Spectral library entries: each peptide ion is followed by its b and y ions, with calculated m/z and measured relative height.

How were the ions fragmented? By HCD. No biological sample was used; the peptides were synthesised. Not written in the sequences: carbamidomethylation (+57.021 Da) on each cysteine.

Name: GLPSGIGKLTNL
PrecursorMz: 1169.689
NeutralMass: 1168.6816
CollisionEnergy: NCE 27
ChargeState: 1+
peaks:
(999.58 1.00) = y10
(823.50 0.64) = b9
(645.39 0.39) = y6
(924.55 0.31) = b10
(1038.59 0.21) = b11
(525.30 0.18) = b6
(710.42 0.14) = b8
(588.37 0.12) = y5
(815.50 0.12) = y8
(355.20 0.07) = b4
(582.32 0.05) = b7
(758.48 0.05) = y7
(412.22 0.04) = b5
(902.53 0.03) = y9
END

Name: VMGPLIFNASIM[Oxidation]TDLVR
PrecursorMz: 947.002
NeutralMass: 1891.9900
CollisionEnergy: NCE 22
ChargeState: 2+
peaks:
(831.95 1.00) = y15^2+
(611.36 0.83) = b6
(1282.65 0.83) = y11
(803.44 0.50) = y14^2+
(950.50 0.33) = y8
(1135.58 0.33) = y10
(175.12 0.17) = y1
(498.27 0.17) = b5
(758.43 0.17) = b7
(943.51 0.17) = b9
(1021.53 0.17) = y9
END

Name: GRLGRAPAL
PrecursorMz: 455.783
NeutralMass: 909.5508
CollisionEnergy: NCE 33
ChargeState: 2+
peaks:
(697.44 1.00) = y7
(584.35 0.71) = y6
(270.67 0.47) = b5^2+
(300.19 0.35) = y3
(306.19 0.29) = b6^2+
(132.10 0.24) = y1
(214.13 0.24) = b2
(371.23 0.12) = y4
(390.24 0.12) = b8^2+
(327.21 0.06) = b3
(427.27 0.06) = y8^2+
END

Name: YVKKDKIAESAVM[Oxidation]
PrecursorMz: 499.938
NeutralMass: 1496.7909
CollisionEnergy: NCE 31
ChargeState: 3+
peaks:
(166.05 1.00) = y1
(617.35 0.57) = b11^2+
(666.88 0.40) = b12^2+
(265.12 0.11) = y2
(618.34 0.10) = y11^2+
(263.14 0.09) = b2
(667.87 0.07) = y12^2+
(581.83 0.06) = b10^2+
(438.27 0.05) = b7^2+
(473.79 0.05) = b8^2+
(538.31 0.05) = b9^2+
(381.73 0.03) = b6^2+
(875.53 0.03) = b7
(634.36 0.02) = b5
(762.45 0.02) = b6
(946.57 0.02) = b8
(1075.61 0.02) = b9
(1233.68 0.02) = b11
(391.23 0.01) = b3
(519.33 0.01) = b4
END

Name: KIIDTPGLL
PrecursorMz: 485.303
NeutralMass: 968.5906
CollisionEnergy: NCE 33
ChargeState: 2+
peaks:
(725.42 1.00) = b7
(132.10 0.84) = y1
(838.50 0.41) = b8
(571.34 0.33) = b5
(399.26 0.24) = y4
(245.19 0.13) = y2
(355.27 0.11) = b3
(470.30 0.11) = b4
(242.19 0.05) = b2
(500.31 0.04) = y5
(302.21 0.02) = y3
END

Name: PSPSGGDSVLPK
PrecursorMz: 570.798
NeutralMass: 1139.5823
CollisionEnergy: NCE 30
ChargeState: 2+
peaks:
(478.76 1.00) = y10^2+
(956.50 0.37) = y10
(244.17 0.30) = y2
(185.09 0.28) = b2
(859.45 0.18) = y9
(522.27 0.13) = y11^2+
(772.42 0.13) = y8
(1043.54 0.09) = y11
(543.35 0.05) = y5
(357.25 0.04) = y3
(897.43 0.04) = b10
(147.11 0.03) = y1
(598.25 0.02) = b7
(715.40 0.02) = y7
(784.35 0.02) = b9
(369.18 0.01) = b4
END

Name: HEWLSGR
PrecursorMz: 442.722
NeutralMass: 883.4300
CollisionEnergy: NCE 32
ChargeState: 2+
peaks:
(618.34 1.00) = y5
(747.38 0.75) = y6
(267.11 0.44) = b2
(432.26 0.22) = y4
(319.17 0.11) = y3
(175.12 0.10) = y1
(453.19 0.05) = b3
(232.14 0.04) = y2
(566.27 0.02) = b4
END

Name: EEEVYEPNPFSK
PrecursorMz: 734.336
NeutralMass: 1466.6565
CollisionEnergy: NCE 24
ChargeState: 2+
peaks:
(981.47 1.00) = y8
(689.36 0.87) = y6
(818.40 0.46) = y7
(388.14 0.36) = b3
(1080.54 0.24) = y9
(259.09 0.18) = b2
(478.27 0.18) = y4
(1209.58 0.18) = y10
(487.20 0.14) = b4
(650.27 0.08) = b5
(779.31 0.08) = b6
(147.11 0.06) = y1
(234.14 0.06) = y2
(381.21 0.04) = y3
(491.24 0.02) = y8^2+
END

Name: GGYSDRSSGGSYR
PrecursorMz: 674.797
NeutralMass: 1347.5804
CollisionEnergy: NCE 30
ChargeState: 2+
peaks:
(435.21 1.00) = y8^2+
(175.12 0.33) = y1
(713.32 0.32) = y7
(1174.48 0.20) = b12
(1011.41 0.19) = b11
(626.29 0.16) = y6
(636.27 0.13) = b6
(539.26 0.07) = y5
(492.73 0.06) = y9^2+
(924.38 0.06) = b10
(723.31 0.05) = b7
(810.34 0.05) = b8
(867.36 0.05) = b9
(482.24 0.04) = y4
(278.11 0.03) = b3
END

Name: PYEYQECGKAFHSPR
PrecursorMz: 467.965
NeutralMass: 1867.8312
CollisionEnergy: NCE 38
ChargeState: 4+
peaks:
(359.20 1.00) = y3
(714.37 0.89) = y6
(390.17 0.82) = b3
(496.26 0.73) = y4
(643.33 0.71) = y5
(261.12 0.65) = b2
(272.17 0.56) = y2
(175.12 0.44) = y1
(530.26 0.33) = y9^2+
(248.63 0.24) = y4^2+
(553.23 0.24) = b4
(899.48 0.24) = y8
(450.25 0.19) = y8^2+
(357.69 0.12) = y6^2+
(1059.52 0.12) = y9
(594.78 0.10) = y10^2+
(842.46 0.10) = y7
(421.74 0.08) = y7^2+
(1188.56 0.07) = y10
(322.17 0.06) = y5^2+
(740.34 0.05) = y12^2+
(658.81 0.04) = y11^2+
(681.29 0.04) = b5
(804.86 0.03) = y13^2+
(353.84 0.02) = y9^3+
(810.33 0.02) = b6
(215.12 0.01) = y5^3+
END

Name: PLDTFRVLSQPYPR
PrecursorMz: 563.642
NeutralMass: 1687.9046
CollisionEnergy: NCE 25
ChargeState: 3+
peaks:
(739.89 1.00) = y12^2+
(796.43 0.41) = y13^2+
(532.29 0.20) = y4
(211.14 0.16) = b2
(682.38 0.16) = y11^2+
(579.32 0.07) = b10^2+
(326.17 0.06) = b3
(266.65 0.05) = y4^2+
(471.77 0.05) = b8^2+
(631.85 0.05) = y10^2+
(747.38 0.04) = y6
(415.23 0.03) = b7^2+
(515.29 0.02) = b9^2+
(660.35 0.02) = y5
(272.17 0.01) = y2
(365.70 0.01) = b6^2+
(427.22 0.01) = b4
(1157.63 0.01) = b10
END